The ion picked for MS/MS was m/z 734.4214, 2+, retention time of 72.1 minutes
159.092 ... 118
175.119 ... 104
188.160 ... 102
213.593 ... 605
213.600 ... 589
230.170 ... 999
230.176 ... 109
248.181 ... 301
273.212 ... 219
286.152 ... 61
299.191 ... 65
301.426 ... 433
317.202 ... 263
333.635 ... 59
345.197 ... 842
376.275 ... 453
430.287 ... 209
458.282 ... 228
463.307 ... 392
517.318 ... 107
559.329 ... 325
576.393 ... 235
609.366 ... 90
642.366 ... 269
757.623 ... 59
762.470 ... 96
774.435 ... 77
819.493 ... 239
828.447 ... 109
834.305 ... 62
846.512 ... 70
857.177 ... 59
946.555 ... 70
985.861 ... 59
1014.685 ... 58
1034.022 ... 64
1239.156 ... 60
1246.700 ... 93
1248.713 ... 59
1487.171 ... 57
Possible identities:
  (+229.16)-DITM(+15.99)WLSK(+229.16) - firm
PTMs: a TMT 6/10/11-plex tag on the N-terminus, oxidation on M4 and a TMT 6/10/11-plex tag on K8 | Theoretical neutral mass: 1466.8209 Da | Precursor error: +5.0 ppm | Share of listed intensity explained: 54% | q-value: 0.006 | Protein: Ryanodine receptor 2 (Ryr2, E9Q401) | Order not shown by the fragments: none
Explained peaks:
- imm(W), 159.092
- tag ion, 230.170
- a1, 317.202
- b1, 345.197
- y1, 376.275
- a2, 430.287
- b2, 458.282
- y2, 463.307
- b3, 559.329
- y3, 576.393
- b4-CH4SO, 642.366
- y4, 762.470
- b5-CH4SO, 828.447
- y6-CH4SO, 946.555

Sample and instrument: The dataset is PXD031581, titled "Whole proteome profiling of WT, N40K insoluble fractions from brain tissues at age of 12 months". The biological source of the sample is Mus musculus. Enzyme used for proteolysis: trypsin. Note that the data were acquired on Q Exactive HF with HCD fragmentation.